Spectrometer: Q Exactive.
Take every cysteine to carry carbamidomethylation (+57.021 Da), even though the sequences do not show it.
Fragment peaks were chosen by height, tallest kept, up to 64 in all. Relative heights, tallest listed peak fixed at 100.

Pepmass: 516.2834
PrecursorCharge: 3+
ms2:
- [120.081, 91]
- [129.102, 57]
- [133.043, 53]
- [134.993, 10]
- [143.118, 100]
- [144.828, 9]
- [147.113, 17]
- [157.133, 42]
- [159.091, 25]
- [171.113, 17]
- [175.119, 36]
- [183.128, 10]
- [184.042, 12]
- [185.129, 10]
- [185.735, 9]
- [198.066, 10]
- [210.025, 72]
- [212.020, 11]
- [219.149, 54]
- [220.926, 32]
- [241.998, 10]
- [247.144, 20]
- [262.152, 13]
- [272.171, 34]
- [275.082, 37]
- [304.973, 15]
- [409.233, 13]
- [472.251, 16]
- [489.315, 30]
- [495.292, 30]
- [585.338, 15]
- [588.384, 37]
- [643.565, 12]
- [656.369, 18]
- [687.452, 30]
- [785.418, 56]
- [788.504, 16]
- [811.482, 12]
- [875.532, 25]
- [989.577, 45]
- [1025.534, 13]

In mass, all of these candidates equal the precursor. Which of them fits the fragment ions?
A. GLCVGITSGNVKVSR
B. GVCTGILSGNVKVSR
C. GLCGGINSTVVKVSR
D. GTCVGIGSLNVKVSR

(C)
Matched b and y ion counts: 5 for A, 4 for B, 10 for C and 4 for D.

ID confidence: 0.99
Peak identities: 133.043: immonium C(cam), 143.118: a2, 171.113: b2, 175.119: y1, 262.152: y2, 275.082: int(CGG), 489.315: y4, 495.292: y9^2+, 588.384: y5, 687.452: y6, 788.504: y7, 875.532: y8, 989.577: y9